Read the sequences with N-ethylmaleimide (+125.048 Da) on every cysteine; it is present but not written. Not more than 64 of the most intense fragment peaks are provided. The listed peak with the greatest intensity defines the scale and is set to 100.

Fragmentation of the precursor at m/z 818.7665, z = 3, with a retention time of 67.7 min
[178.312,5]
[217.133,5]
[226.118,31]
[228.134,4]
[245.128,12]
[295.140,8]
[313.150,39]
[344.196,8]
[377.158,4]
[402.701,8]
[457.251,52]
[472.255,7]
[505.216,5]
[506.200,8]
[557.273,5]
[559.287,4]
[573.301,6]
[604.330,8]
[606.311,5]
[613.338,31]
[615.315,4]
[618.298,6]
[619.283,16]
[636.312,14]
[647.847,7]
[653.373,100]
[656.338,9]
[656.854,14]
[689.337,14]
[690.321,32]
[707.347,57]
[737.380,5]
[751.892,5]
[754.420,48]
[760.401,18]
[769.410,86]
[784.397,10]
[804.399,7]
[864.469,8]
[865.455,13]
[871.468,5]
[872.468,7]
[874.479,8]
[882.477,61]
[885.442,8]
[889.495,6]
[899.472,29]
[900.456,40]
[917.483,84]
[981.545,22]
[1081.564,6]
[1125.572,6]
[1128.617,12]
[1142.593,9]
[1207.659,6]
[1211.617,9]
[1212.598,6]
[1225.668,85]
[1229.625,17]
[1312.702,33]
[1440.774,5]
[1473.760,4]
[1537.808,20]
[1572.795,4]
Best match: QHGAELAPIPQSPFVQTPVPAGGR
Probability correct: 99%
Modified residues: none; Precursor mass error: -1.6 ppm; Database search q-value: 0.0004; Source protein: Uncharacterized protein (FGENESH: predicted gene_9.223, A0A0K3CP98); Residues: 951-974; Protein's organism: Rhodotorula toruloides; Order taken from the database: Q1-L6, P10-Q11, P18-V19, P20-R24
Peak identities:
[178.312,5] <?>
[217.133,5] <internal PF-CO>
[226.118,31] <internal PQ>
[228.134,4] <internal VQ>
[245.128,12] <internal PF>
[295.140,8] <internal PQS-H2O>
[313.150,39] <internal PQS>
[344.196,8] <internal PFV>
[377.158,4] <b4-NH3>
[402.701,8] <b8++>
[457.251,52] <y5>
[472.255,7] <internal PFVQ>
[505.216,5] <b5-H2O>
[506.200,8] <b5-NH3>
[557.273,5] <internal PQSPF>
[559.287,4] <?>
[573.301,6] <internal PFVQT>
[604.330,8] <y12-H2O++>
[606.311,5] <b12-H2O++>
[613.338,31] <y12++>
[615.315,4] <b12++>
[618.298,6] <b6-H2O>
[619.283,16] <b6-NH3>
[636.312,14] <b6>
[647.847,7] <y13-H2O++>
[653.373,100] <y7>
[656.338,9] <internal PQSPFV>
[656.854,14] <y13++>
[689.337,14] <b7-H2O>
[690.321,32] <b7-NH3>
[707.347,57] <b7>
[737.380,5] <b14++>
[751.892,5] <?>
[754.420,48] <y8>
[760.401,18] <y15-H2O++>
[769.410,86] <y15++>
[784.397,10] <?>
[804.399,7] <b8>
[864.469,8] <y9-H2O>
[865.455,13] <y9-NH3>
[871.468,5] <?>
[872.468,7] <?>
[874.479,8] <y17++>
[882.477,61] <y9>
[885.442,8] <?>
[889.495,6] <a9>
[899.472,29] <b9-H2O>
[900.456,40] <b9-NH3>
[917.483,84] <b9>
[981.545,22] <y10>
[1081.564,6] <?>
[1125.572,6] <b11-NH3>
[1128.617,12] <y11>
[1142.593,9] <b11>
[1207.659,6] <y12-H2O>
[1211.617,9] <b12-H2O>
[1212.598,6] <b12-NH3>
[1225.668,85] <y12>
[1229.625,17] <b12>
[1312.702,33] <y13>
[1440.774,5] <?>
[1473.760,4] <b14>
[1537.808,20] <y15>
[1572.795,4] <?>

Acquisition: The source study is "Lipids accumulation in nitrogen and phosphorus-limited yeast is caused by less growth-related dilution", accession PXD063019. Organisms in this study: Yarrowia lipolytica and Rhodotorula toruloides. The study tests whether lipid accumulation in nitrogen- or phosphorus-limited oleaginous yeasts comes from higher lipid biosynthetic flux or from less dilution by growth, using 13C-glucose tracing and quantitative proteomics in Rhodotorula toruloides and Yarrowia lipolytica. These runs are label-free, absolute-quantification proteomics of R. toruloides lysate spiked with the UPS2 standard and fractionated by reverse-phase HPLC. Recorded for this sample: strain: IFO0880; material: cells; method: label-free data-dependent acquisition, Orbitrap Fusion Lumos. The peptides result from digestion with trypsin. Peptides were fragmented with HCD.